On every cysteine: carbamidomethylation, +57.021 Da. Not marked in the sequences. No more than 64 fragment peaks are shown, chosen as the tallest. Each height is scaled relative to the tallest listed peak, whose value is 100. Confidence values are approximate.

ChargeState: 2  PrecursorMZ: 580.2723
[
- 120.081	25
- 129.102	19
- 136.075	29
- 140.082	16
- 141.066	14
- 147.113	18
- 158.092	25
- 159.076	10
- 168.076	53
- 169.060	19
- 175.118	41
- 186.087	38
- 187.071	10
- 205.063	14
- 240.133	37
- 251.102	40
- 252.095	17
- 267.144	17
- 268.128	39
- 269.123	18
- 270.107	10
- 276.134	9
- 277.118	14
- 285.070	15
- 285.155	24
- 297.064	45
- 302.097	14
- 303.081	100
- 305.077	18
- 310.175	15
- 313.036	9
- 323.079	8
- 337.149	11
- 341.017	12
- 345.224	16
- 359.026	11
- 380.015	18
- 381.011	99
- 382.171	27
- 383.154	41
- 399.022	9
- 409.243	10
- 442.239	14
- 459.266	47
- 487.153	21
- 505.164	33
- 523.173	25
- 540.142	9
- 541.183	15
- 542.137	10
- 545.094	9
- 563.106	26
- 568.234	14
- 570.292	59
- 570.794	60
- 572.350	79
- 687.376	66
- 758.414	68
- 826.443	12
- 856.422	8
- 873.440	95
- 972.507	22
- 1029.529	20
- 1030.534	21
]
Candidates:
- M(ox)GEGGFGVVYK	90%
PTMs: oxidation on M1; Monoisotopic mass: 1158.5379 Da; Share of listed intensity explained: 9%; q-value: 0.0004; From protein: Interleukin-1 receptor-associated kinase 4 (IRAK4, Q9NWZ3); Protein positions: 192-202; Species: Homo sapiens; Precursor neutral mass: 1158.530 Da; Residues the ladder does not order: M1-G2, G4-V8
Ions assigned: 147.113: y1+, 310.175: y2+, 409.243: y3+, 826.443: y8+, 205.063: b2+, 129.102: y1-H2O+, 141.066: b2-CH4SO+, 270.107: b3-CH4SO+, 120.081: imm. F, 136.075: imm. Y
Probable co-eluting peptide: QGVDADINGLR [z=2] - 175.118: y1+, 186.087: b2+, 285.155: b3+, 345.224: y3+, 459.266: y4+, 572.350: y5+, 687.376: y6+, 758.414: y7+, 873.440: y8+, 972.507: y9+, 1029.529: y10+

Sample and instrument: Source organism: Homo sapiens. The sample: strain: hTERT ipn02.3 2lambda Schwann cell line; material: cultured Schwann cells; genotype: NF2 knockout; clone: NF2 knockout clone 3; medium: DMEM with 10% fetal bovine serum; extract: multiplexed kinase inhibitor bead (MIB) enrichment. The proteins had been digested by trypsin. The spectra come from Q Exactive HF, and fragmentation was by HCD.